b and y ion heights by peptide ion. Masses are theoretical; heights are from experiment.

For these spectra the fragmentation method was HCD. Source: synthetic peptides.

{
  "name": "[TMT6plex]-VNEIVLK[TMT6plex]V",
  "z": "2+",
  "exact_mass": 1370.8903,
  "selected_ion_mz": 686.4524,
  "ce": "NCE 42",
  "peak_list": [[329.239, 47, "b1"], [443.282, 29, "b2"], [475.344, 79, "y2"], [572.324, 100, "b3"], [588.428, 57, "y3"], [685.408, 68, "b4"], [687.497, 49, "y4"], [784.477, 59, "b5"], [800.581, 15, "y5"], [897.561, 25, "b6"], [929.623, 4, "y6"], [1043.666, 14, "y7"]]
}

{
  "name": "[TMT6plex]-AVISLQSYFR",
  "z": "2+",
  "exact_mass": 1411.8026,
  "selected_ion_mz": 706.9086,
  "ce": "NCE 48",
  "peak_list": [[175.119, 65, "y1"], [301.207, 100, "b1"], [322.187, 11, "y2"], [400.276, 74, "b2"], [485.251, 6, "y3"], [513.360, 42, "b3"], [572.283, 7, "y4"], [600.392, 66, "b4"], [700.341, 3, "y5"], [713.476, 14, "b5"], [813.425, 2, "y6"], [841.534, 8, "b6"], [900.457, 5, "y7"], [928.567, 3, "b7"], [1013.541, 4, "y8"], [1112.610, 2, "y9"]]
}

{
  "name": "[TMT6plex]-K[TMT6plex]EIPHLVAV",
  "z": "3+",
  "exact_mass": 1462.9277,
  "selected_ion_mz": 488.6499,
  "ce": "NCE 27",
  "peak_list": [[118.086, 3, "y1"], [189.123, 13, "y2"], [288.192, 5, "y3"], [358.739, 3, "b2++"], [415.281, 16, "b3++"], [463.807, 10, "b4++"], [532.337, 100, "b5++"], [588.879, 22, "b6++"], [638.413, 6, "b7++"], [673.932, 2, "b8++"]]
}

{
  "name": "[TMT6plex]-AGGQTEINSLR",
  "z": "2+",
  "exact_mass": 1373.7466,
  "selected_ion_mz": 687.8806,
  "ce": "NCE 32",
  "peak_list": [[175.119, 84, "y1"], [288.203, 13, "y2"], [301.207, 44, "b1"], [358.229, 13, "b2"], [375.235, 9, "y3"], [415.250, 9, "b3"], [489.278, 5, "y4"], [543.309, 22, "b4"], [602.362, 49, "y5"], [644.357, 20, "b5"], [731.405, 10, "y6"], [773.399, 100, "b6"], [832.452, 15, "y7"], [886.483, 46, "b7"], [960.511, 11, "y8"], [1000.526, 30, "b8"], [1017.532, 11, "y9"], [1074.554, 64, "y10"], [1087.558, 32, "b9"], [1200.642, 32, "b10"]]
}

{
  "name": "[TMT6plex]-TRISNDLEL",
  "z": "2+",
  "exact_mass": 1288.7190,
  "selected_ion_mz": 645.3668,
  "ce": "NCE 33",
  "peak_list": [[132.102, 3, "y1"], [261.145, 2, "y2"], [401.243, 2, "b5++"], [458.756, 100, "b6++"], [487.319, 1, "b2"], [515.298, 19, "b7++"], [579.819, 77, "b8++"], [916.505, 5, "b6"], [1029.589, 3, "b7"], [1158.632, 2, "b8"]]
}

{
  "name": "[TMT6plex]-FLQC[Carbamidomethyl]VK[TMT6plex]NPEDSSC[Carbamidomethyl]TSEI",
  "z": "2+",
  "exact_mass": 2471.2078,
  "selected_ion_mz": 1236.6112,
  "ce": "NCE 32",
  "peak_list": [[377.239, 16, "b1"], [490.323, 14, "b2"], [618.381, 16, "b3"], [778.412, 12, "b4"], [787.942, 17, "b9++"], [845.455, 100, "b10++"], [877.480, 12, "b5"], [888.971, 14, "b11++"], [932.487, 17, "b12++"], [1012.503, 18, "b13++"], [1063.027, 14, "b14++"], [1124.441, 9, "y10"], [1171.064, 34, "b16++"], [1234.738, 14, "b6"], [1348.781, 16, "b7"]]
}

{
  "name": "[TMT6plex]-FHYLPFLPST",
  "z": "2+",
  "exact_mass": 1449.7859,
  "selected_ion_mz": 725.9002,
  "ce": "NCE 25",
  "peak_list": [[207.098, 4, "y2"], [304.150, 100, "y3"], [417.234, 9, "y4"], [444.252, 7, "b5++"], [514.298, 3, "b2"], [517.787, 45, "b6++"], [574.329, 28, "b7++"], [622.855, 4, "b8++"], [661.356, 11, "y6"], [666.371, 3, "b9++"], [677.361, 7, "b3"], [774.440, 1, "y7"], [790.445, 46, "b4"], [1034.566, 11, "b6"], [1147.650, 53, "b7"]]
}

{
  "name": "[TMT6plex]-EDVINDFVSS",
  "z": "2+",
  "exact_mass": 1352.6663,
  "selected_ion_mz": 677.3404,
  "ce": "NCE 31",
  "peak_list": [[106.050, 3, "y1"], [193.082, 24, "y2"], [292.150, 3, "y3"], [359.213, 1, "b1"], [474.240, 7, "b2"], [573.308, 39, "b3"], [686.392, 46, "b4"], [800.435, 11, "b5"], [915.462, 100, "b6"], [1062.531, 46, "b7"], [1161.599, 10, "b8"]]
}

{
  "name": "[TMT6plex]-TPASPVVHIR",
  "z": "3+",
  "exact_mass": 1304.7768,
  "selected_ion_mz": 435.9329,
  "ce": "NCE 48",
  "peak_list": [[175.119, 31, "y1"], [213.135, 6, "y3++"], [288.203, 15, "y2"], [331.218, 100, "b1"], [425.262, 16, "y3"], [428.271, 2, "b2"], [499.308, 30, "b3"], [524.330, 20, "y4"], [586.340, 18, "b4"], [623.399, 8, "y5"], [720.452, 4, "y6"]]
}

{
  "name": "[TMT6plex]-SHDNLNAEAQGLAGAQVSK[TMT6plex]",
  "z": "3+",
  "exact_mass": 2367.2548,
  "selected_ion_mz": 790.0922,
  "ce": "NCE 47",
  "peak_list": [[227.634, 8, "b2++"], [285.148, 23, "b3++"], [317.202, 11, "b1"], [342.169, 100, "b4++"], [376.276, 19, "y1"], [398.711, 28, "b5++"], [454.261, 13, "b2"], [455.733, 49, "b6++"], [463.308, 44, "y2"], [491.251, 31, "b7++"], [555.773, 6, "b8++"], [562.376, 14, "y3"], [569.288, 27, "b3"], [591.291, 2, "b9++"], [683.331, 20, "b4"], [690.435, 5, "y4"], [761.472, 2, "y5"], [796.415, 8, "b5"], [818.493, 5, "y6"], [889.530, 3, "y7"], [910.458, 9, "b6"], [981.495, 4, "b7"], [1110.538, 4, "b8"], [1181.575, 1, "b9"]]
}

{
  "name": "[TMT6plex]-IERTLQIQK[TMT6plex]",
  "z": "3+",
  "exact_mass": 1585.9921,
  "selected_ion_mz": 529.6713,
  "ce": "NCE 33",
  "peak_list": [[252.671, 6, "y2++"], [309.213, 8, "y3++"], [314.703, 24, "b3++"], [343.254, 12, "b1"], [365.226, 17, "b4++"], [376.276, 59, "y1"], [421.768, 10, "b5++"], [472.297, 18, "b2"], [485.798, 31, "b6++"], [504.334, 100, "y2"], [542.340, 15, "b7++"], [558.359, 19, "y7++"], [606.369, 26, "b8++"], [617.418, 60, "y3"], [622.880, 18, "y8++"], [729.446, 10, "b4"], [745.477, 18, "y4"], [842.530, 4, "b5"], [858.561, 8, "y5"]]
}

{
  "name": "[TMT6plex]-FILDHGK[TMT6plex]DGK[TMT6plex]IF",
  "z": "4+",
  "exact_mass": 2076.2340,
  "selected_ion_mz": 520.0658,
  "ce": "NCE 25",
  "peak_list": [[166.086, 4, "y1"], [423.929, 26, "b7+++"], [428.250, 38, "b5++"], [453.943, 79, "y8+++"], [456.761, 11, "b6++"], [462.271, 100, "b8+++"], [490.323, 11, "b2"], [492.285, 7, "y9+++"], [583.371, 13, "y6++"], [603.407, 7, "b3"], [611.882, 94, "y7++"], [693.450, 29, "y4"], [718.434, 44, "b4"], [737.925, 9, "y9++"], [808.477, 8, "y5"]]
}

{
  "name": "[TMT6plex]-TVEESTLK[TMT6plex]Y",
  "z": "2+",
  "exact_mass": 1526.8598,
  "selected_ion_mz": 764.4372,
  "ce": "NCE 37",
  "peak_list": [[182.081, 3, "y1"], [331.218, 100, "b1"], [430.286, 53, "b2"], [539.339, 84, "y2"], [559.329, 79, "b3"], [652.423, 47, "y3"], [673.900, 71, "b8++"], [688.371, 78, "b4"], [753.471, 34, "y4"], [775.404, 54, "b5"], [840.503, 61, "y5"], [876.451, 77, "b6"], [969.545, 40, "y6"], [989.535, 51, "b7"], [1098.588, 48, "y7"], [1197.656, 41, "y8"]]
}